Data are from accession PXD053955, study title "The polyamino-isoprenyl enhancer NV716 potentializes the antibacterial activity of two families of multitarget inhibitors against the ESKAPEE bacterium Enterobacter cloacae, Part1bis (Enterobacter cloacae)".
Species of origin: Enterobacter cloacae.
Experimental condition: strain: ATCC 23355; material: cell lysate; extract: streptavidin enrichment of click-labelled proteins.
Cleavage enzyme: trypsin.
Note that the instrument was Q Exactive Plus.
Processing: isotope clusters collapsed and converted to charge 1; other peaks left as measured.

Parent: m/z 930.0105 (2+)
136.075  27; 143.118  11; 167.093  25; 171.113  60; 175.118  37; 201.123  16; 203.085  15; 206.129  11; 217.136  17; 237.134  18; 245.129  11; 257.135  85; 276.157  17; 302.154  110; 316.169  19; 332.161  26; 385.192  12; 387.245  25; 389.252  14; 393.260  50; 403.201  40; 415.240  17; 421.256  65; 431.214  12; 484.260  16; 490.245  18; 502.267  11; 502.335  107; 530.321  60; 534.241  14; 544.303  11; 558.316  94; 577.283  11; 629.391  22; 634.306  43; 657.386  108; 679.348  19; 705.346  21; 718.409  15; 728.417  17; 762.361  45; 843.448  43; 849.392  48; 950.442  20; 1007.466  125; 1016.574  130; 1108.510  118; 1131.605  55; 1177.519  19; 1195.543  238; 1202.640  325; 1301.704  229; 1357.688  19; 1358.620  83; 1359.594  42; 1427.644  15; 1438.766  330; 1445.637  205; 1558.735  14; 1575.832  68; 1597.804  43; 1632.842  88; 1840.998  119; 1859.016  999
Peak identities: 175.118 y1, 389.252 y3, 502.335 y4, 718.409 y6, 1016.574 y9, 1131.605 y10, 1202.640 y11, 1301.704 y12, 1438.766 y13, 1575.832 y14, 1632.842 y15, 421.256 b4, 558.316 b5, 657.386 b6, 728.417 b7, 843.448 b8, 1357.688 b13, 679.348 b13 2+, 393.260 a4, 530.321 a5, 629.391 a6, 1859.016 parent, 431.214 int GHHV
Best candidate: LIGHHVADAQVTDILTR
Estimated confidence: 99%
Modifications: none
Molecular formula: C81H135N25O25
Calculated mass: 1858.0061 Da
Mass error: +0.2 ppm
Explained intensity: 61%
Bond coverage: 11 of 16
Neutral mass: 1858.006 Da
Order not shown by the fragments: A9-V11, T12-D13, L15-T16